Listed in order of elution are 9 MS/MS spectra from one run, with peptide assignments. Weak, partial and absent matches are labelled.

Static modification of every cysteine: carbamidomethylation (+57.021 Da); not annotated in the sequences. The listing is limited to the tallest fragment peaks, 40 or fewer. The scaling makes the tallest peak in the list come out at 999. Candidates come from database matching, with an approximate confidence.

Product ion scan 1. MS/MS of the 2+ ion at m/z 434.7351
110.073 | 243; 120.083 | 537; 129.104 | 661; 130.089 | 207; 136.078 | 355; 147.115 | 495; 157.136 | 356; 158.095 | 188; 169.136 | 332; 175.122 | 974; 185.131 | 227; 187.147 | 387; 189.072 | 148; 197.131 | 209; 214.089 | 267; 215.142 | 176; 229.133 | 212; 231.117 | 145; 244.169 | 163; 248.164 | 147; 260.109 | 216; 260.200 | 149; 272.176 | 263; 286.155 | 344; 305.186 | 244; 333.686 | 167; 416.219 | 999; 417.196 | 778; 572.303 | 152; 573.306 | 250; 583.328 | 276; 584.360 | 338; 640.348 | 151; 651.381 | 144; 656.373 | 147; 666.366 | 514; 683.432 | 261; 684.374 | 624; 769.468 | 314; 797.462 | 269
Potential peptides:
- TDDYLIK with an M+1 precursor - 55%
Identified fragments:
147.115 y1
260.200 y2
651.381 y5
130.089 y1-17
136.078 Imm-Y

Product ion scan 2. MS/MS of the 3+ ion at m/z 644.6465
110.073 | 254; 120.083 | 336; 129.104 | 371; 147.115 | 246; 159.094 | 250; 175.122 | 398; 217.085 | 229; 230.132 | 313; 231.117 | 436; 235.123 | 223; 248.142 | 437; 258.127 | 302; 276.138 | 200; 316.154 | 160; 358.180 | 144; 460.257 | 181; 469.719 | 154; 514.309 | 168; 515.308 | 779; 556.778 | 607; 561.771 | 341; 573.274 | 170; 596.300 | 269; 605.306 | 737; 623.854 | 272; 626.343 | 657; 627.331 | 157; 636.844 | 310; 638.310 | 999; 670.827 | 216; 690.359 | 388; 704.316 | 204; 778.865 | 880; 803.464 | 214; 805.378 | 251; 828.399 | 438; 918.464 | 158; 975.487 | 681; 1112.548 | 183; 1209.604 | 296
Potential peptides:
- QFVSEMPHGLDTEVGER with an M+1 precursor - 99%
Residues whose order the peaks leave open: Q1-F2, S4-E5, D11-E13, V14-E16
Identified fragments:
175.122 y1
460.257 y4
805.378 y7
918.464 y8
975.487 y9
1112.548 y10
556.778 y10(2+)
1209.604 y11
605.306 y11(2+)
670.827 y12(2+)
778.865 y14(2+)
828.399 y15(2+)
276.138 b2
596.300 y11-18(2+)
258.127 b2-18
358.180 b3-17
573.274 b5-18
704.316 b6-18
469.719 b8-18(2+)
248.142 a2
638.310 precursor-18(3+)
217.085 internal-SE
235.123 internal-PH
316.154 internal-VSE
110.073 Imm-H
120.083 Imm-F

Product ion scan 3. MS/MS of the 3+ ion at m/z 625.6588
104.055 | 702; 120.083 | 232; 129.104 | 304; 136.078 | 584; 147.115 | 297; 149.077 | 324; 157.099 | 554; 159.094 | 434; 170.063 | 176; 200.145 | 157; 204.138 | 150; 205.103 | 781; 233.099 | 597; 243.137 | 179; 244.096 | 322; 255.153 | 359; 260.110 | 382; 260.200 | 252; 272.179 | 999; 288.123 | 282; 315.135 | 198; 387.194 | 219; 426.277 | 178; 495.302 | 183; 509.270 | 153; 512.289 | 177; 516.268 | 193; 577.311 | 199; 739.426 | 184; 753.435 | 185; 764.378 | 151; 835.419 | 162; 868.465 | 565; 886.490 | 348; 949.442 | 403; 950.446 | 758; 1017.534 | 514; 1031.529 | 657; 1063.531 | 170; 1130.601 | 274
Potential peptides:
- MQTADVVVYN[+0.9840]GLHLEGK - 90%
Protein match: Manganese transporter (CKN69_12370, A0A7Z8G3J0)
Species: Carnobacterium divergens
Residues whose order the peaks leave open: M1-Q2, T3-V7, G11-E15
Identified fragments:
147.115 y1
204.138 y2
753.435 y7
868.465 y8
1031.529 y9
516.268 y9(2+)
1130.601 y10
260.110 b2
129.104 y1-18
288.123 internal-TAD
387.194 internal-TADV
104.055 Imm-M
136.078 Imm-Y

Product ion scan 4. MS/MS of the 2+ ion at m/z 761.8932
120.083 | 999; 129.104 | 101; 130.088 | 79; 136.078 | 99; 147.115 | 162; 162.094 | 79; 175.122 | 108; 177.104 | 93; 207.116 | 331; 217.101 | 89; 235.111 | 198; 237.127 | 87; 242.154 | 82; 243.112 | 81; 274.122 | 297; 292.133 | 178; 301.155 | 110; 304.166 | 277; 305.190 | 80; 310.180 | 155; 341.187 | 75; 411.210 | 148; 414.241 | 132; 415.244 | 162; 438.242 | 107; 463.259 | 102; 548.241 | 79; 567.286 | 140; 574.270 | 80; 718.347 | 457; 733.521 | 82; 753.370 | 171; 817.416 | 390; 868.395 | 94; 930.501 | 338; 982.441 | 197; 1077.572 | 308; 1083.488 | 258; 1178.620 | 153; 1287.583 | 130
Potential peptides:
- AGNTTFIVGIEDER with an M+1 precursor - 99%
Protein match: Cyclic-di-AMP receptor (CKN69_07375, A0A4R9CJ64)
Species: Carnobacterium divergens
Residues whose order the peaks leave open: A1-N3, G9-I10, E11-D12
Identified fragments:
175.122 y1
304.166 y2
548.241 y4
718.347 y6
817.416 y7
930.501 y8
1077.572 y9
1178.620 y10
243.112 b3
574.270 b6-18
463.259 internal-TTFI
120.083 Imm-F

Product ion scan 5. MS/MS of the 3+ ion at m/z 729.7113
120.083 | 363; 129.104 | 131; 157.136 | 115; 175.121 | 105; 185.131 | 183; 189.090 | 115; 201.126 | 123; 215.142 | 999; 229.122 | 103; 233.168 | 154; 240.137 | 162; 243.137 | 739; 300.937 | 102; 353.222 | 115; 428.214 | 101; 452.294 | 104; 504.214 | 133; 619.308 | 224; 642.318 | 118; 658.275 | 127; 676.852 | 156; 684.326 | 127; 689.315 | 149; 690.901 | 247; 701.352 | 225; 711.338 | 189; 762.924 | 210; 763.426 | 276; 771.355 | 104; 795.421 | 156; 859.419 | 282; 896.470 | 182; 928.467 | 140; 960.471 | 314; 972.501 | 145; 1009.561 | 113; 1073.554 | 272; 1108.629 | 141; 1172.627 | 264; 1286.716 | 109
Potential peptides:
- IESTDDPAAIVLTGITEHM[+15.9949]R with an M+2 precursor - 85%
Residues whose order the peaks leave open: I1-E2, S3-D6, P7-I10, G14-I15, T16-M19
Identified fragments:
175.121 y1
689.315 y5
859.419 y7
960.471 y8
1073.554 y9
1172.627 y10
762.924 y14(2+)
243.137 b2
795.421 y7-64
896.470 y8-64
1009.561 y9-64
1108.629 y10-64
215.142 a2
157.136 internal-AI-28
185.131 internal-AI
189.090 internal-ST
240.137 internal-PAA
353.222 internal-PAAI
452.294 internal-PAAIV
763.426 y14(2+) M+1

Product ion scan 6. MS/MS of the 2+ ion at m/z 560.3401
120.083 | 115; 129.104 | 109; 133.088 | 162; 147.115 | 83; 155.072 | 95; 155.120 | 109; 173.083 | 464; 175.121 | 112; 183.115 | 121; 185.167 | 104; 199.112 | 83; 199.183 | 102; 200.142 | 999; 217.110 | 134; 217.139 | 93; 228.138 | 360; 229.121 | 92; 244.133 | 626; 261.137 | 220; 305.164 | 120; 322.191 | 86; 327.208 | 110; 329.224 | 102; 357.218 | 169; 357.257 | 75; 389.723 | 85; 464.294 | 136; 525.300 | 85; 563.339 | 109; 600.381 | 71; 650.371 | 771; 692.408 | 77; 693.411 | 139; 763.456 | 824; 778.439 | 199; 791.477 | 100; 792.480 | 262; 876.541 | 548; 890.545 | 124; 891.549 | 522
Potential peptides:
- SGVILSQLFR - 90%
- SGVILSQIFR - 10%
Leucine and isoleucine cannot be told apart here.
Residues whose order the peaks leave open: S1-V3, Q7-L8
Identified fragments (top candidate):
175.121 y1
322.191 y2
563.339 y4
650.371 y5
763.456 y6
876.541 y7
244.133 b3
357.218 b4
305.164 y2-17
329.224 a4
120.083 Imm-F

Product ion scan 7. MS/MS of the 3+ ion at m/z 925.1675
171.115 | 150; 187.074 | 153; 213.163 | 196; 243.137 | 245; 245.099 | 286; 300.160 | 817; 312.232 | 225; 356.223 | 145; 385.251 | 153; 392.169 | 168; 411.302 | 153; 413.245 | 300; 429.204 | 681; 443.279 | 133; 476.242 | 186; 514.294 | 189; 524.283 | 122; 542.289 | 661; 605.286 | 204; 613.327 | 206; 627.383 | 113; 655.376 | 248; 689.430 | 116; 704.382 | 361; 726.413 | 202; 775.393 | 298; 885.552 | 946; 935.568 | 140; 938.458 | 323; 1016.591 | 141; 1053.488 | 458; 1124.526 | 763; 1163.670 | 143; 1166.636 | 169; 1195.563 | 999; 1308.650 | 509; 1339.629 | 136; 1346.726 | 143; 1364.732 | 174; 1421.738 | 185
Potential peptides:
- LGEIITPHGTFPTPM[+15.9949]FMPVGTLATVK with an M+2 precursor - 90%
Protein match: Queuine tRNA-ribosyltransferase (tgt, A0A2R8A231)
Species: Carnobacterium divergens
Residues whose order the peaks leave open: L1-G2, I5-T6, P7-F11, P12-T13, P14-M15, P18-V19, G20-K26
Identified fragments:
689.430 y7
885.552 y9
443.279 y9(2+)
1016.591 y10
1163.670 y11
704.382 y13(2+)
171.115 b2
300.160 b3
413.245 b4
627.383 b6
1166.636 b11
1364.732 b13
1346.726 b13-18
385.251 a4
356.223 internal-EII
392.169 internal-PM[+15.9949]F

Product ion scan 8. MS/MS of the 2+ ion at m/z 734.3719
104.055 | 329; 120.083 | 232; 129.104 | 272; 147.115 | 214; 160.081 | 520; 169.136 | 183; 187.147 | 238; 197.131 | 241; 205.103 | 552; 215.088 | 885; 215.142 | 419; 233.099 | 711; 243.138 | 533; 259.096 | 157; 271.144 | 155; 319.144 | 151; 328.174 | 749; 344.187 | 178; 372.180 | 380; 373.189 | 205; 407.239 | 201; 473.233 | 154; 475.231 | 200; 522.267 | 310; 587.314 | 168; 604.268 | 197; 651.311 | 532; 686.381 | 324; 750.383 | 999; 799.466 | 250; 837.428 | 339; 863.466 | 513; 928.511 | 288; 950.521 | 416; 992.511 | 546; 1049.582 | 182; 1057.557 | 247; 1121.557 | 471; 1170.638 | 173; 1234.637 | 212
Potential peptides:
- MTLEEIVEDM[+15.9949]IK with an M+1 precursor - 99%
Protein match: Endolytic murein transglycosylase (mltG, A0A7Z8CXL3)
Species: Carnobacterium divergens
Residues whose order the peaks leave open: M1-T2, M10-I11
Identified fragments:
147.115 y1
407.239 y3
522.267 y4
651.311 y5
750.383 y6
863.466 y7
992.511 y8
1121.557 y9
1234.637 y10
233.099 b2
475.231 b4
604.268 b5
129.104 y1-18
587.314 y5-64
686.381 y6-64
799.466 y7-64
928.511 y8-64
1057.557 y9-64
1170.638 y10-64
215.088 b2-18
328.174 b3-18
205.103 a2
187.147 internal-TL-28
197.131 internal-TL-18
215.142 internal-TL
243.138 internal-LE
259.096 internal-EE
344.187 internal-TLE
372.180 internal-LEE
473.233 internal-TLEE
104.055 Imm-M

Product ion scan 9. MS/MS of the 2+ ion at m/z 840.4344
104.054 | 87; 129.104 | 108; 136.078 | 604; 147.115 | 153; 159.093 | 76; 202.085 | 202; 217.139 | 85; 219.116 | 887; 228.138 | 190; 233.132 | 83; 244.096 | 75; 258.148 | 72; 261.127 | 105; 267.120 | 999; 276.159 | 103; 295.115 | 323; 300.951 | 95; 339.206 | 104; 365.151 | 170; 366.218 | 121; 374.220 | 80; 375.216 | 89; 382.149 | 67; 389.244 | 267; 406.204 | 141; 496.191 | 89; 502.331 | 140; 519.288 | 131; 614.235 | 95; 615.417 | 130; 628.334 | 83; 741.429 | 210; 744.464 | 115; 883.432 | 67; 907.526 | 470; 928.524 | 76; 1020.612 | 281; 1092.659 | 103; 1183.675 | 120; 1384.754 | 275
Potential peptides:
- YMSNYIYELILEK with an M+1 precursor - 99%
Residues whose order the peaks leave open: Y1-M2
Identified fragments:
147.115 y1
276.159 y2
389.244 y3
502.331 y4
615.417 y5
744.464 y6
907.526 y7
1020.612 y8
1183.675 y9
1384.754 y11
295.115 b2
382.149 b3
496.191 b4
129.104 y1-18
258.148 y2-18
267.120 a2
202.085 internal-SN
365.151 internal-SNY
406.204 internal-IYE
519.288 internal-IYEL
104.054 Imm-M
136.078 Imm-Y

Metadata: The protease here was trypsin. Instrument = Q Exactive HF-X; fragmentation = HCD.